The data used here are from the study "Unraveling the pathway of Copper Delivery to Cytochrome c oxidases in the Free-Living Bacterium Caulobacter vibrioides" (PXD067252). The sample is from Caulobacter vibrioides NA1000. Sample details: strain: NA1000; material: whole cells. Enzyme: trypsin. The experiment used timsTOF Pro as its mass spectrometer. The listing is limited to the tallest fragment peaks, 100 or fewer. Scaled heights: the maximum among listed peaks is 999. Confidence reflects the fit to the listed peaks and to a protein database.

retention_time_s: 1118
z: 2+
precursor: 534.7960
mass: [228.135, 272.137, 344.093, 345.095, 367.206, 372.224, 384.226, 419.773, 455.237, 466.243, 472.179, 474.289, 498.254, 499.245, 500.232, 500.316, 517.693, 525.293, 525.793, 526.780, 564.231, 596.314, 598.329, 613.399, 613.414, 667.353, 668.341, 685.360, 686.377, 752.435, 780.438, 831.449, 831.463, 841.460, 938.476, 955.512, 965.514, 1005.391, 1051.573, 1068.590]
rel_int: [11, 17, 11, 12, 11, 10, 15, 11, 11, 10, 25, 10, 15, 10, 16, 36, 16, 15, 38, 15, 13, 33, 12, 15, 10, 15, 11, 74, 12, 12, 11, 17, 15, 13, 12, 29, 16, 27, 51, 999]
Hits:
1. LNRPDALGGR (confidence 0.99)
PTMs: none
Precursor mass error: -5.7 ppm
Matched intensity: 74%
Cleavages seen: 6 of 9
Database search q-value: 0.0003
Protein: Glutathione-regulated potassium-efflux system protein kefC (CCNA_03611, A0A0H3CDT7)
Peak annotations: 1068.590: parent; 685.360: y7; 525.793: parent-H2O++; 596.314: b5; 955.512: y9; 272.137: y3-NH3; 667.353: b6; 841.460: y8; 938.476: y9-NH3; 228.135: b2; 780.438: b7; 367.206: b3-NH3; 668.341: y7-NH3